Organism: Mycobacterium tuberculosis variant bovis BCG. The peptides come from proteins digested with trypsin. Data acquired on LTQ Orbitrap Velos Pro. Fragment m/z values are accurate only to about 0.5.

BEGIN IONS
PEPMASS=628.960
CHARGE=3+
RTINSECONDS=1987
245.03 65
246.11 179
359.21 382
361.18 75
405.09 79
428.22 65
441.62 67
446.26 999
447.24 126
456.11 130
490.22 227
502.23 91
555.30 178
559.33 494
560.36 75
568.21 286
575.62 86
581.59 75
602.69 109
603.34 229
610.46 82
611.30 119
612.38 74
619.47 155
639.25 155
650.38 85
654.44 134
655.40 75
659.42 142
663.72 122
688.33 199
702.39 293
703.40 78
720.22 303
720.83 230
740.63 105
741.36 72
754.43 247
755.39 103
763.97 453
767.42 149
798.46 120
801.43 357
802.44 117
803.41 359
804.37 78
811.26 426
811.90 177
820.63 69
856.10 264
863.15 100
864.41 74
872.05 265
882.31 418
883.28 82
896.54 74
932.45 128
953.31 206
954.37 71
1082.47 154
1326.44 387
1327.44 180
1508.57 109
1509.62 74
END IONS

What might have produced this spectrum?
1. AAFDYADGAAEDELSIAR (near certain)

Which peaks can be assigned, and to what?
y(2) 246.11 | y(3) 359.21 | y(4) 446.26 | y(5) 559.33 | y(6) 688.33 | y(7) 803.41 | y(8) 932.45 | y(9)^2 502.23 | y(13)^2 659.42 | y(14)^2 740.63 | y(15)^2 798.46 | y(16)^2 872.05 | b(4) 405.09 | b(5) 568.21 | b(6) 639.25 | b(8) 811.26 | b(9) 882.31 | b(9)^2 441.62 | b(10) 953.31 | b(11) 1082.47 | b(13) 1326.44 | b(13)^2 663.72 | b(14)^2 720.22 | b(15)^2 763.97 | b(16)^2 820.63 | b(17)^2 856.10 | y(4)-H2O 428.22 | y(13)-H2O^2 650.38 | b(9)-H2O 864.41 | b(15)-H2O 1508.57 | a(6) 611.30 | y(4) iso1 447.24 | y(5) iso1 560.36 | y(7) iso1 804.37 | b(9) iso1 883.28 | b(10) iso1 954.37 | b(13) iso1 1327.44 | b(15)-H2O iso1 1509.62

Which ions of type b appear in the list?
b4, b5, b6, b8, b9, b10, b11, b13, b14, b15, b16 and b17.

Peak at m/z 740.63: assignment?
The ion y(14)^2 accounts for m/z 740.63: the last 14 residues (YADGAAEDELSIAR), charge 2+.

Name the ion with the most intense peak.
m/z 446.26 is assigned as y(4), that is, the last 4 residues (SIAR), charge 1+.

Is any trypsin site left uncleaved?
The peptide contains none.